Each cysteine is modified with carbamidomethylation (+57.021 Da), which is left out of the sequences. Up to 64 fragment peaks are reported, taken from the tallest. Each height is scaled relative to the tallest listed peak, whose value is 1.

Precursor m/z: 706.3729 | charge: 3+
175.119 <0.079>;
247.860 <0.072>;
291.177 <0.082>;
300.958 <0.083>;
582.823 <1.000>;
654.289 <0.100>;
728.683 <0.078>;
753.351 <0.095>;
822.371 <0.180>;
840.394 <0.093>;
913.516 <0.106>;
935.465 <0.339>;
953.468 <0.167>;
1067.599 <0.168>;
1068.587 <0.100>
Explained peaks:
mz,ion
582.823,y11++
935.465,b10-H2O
822.371,b9-H2O
1067.599,y10
953.468,b10
913.516,y8
654.289,b7
753.351,b8
840.394,b9
175.119,y1
Suggested sequence: DGSGSHLVSIPPGPQLTDALR - 90%
Molecular formula: C91H149N27O31
Calculated monoisotopic mass: 2116.0913 Da
Intensity explained: 85%
Bond coverage: 7 of 20
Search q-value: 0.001
From protein: 26S proteasome non-ATPase regulatory subunit 4 (RvY_04239-1, A0A1D1UR02)
Location: 163-183
Protein's organism: Ramazzottius varieornatus

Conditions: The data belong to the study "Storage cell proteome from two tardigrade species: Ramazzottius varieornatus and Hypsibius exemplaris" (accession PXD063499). Organisms in this study: Ramazzottius varieornatus and Hypsibius exemplaris. Sample conditions: material: storage cells; treatment: starved 48 h. The peptides come from proteins digested with trypsin. Instrument = Orbitrap Exploris 480; fragmentation = HCD.